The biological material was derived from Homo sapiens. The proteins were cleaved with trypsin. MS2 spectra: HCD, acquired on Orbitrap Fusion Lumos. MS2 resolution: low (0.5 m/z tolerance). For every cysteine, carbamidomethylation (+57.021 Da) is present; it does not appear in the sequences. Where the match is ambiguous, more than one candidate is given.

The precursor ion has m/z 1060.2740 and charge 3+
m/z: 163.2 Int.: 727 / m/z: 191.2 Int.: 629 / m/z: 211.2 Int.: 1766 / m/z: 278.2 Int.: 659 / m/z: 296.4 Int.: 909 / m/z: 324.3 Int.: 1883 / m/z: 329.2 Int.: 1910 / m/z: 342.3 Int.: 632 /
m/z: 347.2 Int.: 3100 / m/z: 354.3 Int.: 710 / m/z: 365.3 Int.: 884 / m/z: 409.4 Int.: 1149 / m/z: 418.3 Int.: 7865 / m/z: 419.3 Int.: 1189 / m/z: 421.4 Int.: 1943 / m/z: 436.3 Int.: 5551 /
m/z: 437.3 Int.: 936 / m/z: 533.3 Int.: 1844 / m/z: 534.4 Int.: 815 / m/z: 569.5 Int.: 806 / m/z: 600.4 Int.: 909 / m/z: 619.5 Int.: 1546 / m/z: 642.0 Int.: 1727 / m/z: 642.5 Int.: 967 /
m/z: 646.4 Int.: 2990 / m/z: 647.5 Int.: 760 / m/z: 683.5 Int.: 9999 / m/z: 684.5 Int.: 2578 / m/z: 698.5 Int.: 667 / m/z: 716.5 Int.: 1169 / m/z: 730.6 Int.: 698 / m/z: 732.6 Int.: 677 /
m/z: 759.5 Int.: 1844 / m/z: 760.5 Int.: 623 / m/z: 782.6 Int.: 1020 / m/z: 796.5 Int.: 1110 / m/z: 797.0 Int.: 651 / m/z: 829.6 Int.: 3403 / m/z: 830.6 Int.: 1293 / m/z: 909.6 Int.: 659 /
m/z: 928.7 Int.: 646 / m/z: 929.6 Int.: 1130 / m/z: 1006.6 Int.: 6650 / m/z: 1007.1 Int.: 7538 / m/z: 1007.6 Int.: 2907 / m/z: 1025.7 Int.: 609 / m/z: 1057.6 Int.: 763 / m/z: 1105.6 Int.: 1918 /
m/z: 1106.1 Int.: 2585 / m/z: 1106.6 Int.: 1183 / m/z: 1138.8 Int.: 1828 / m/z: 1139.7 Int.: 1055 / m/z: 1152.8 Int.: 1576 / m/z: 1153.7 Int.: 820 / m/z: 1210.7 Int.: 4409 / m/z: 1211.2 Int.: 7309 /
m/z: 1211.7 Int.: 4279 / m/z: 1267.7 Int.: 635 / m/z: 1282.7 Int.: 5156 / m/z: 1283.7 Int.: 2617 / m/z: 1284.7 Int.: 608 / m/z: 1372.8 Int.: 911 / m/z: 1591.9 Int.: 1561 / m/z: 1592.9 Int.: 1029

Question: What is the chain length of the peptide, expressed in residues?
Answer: The peptide has 29 residues.

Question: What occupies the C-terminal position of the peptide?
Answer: Residue: arginine (R).

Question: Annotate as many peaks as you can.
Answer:
* 683.5 = y6
* 342.3 = y6²⁺
* 782.6 = y7 +V
* 929.6 = y8 +F
* 1057.6 = y9 +Q
* 1282.7 = y11 +PQ
* 642.0 = y11²⁺
* 698.5 = y12²⁺ +L
* 1591.9 = y14 +PV
* 796.5 = y14²⁺
* 909.6 = y16²⁺ +II
* 1006.6 = y18²⁺ +PP
* 1106.1 = y20²⁺ +PT
* 1211.2 = y22²⁺ +PL
* 1267.7 = y23²⁺ +I
* 1372.8 = y25²⁺ +PL
* 191.2 = b1 +(+43.01)-F
* 278.2 = b2 +S
* 365.3 = b3 +S
* 436.3 = b4 +A
* 533.3 = b5 +P
* 646.4 = b6 +L
* 759.5 = b7 +I
* 569.5 = y5-NH3
* 347.2 = b3-H2O
* 418.3 = b4-H2O
* 163.2 = a1
* 419.3 = b4-H2O iso1
* 437.3 = b4 iso1
* 534.4 = b5 iso1
* 647.5 = b6 iso1
* 684.5 = y6 iso1
* 760.5 = b7 iso1
* 1283.7 = y11 iso1
* 1592.9 = y14 iso1

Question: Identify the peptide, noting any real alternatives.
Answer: (+43.01)-FSSAPLIPLPTPPIIPVLPQQFVPPTNVR (probable, 90%)

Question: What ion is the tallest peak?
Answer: Ion y6 is the peak at m/z 683.5: the last 6 residues (PPTNVR), charge 1+.

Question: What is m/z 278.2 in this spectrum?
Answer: m/z 278.2, ion b2, the first 2 residues (FS), charge 1+.

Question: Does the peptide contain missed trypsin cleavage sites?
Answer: No.

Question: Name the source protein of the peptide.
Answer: Epithelial splicing regulatory protein 1 (ESRP1, Q6NXG1), residues 416 to 444.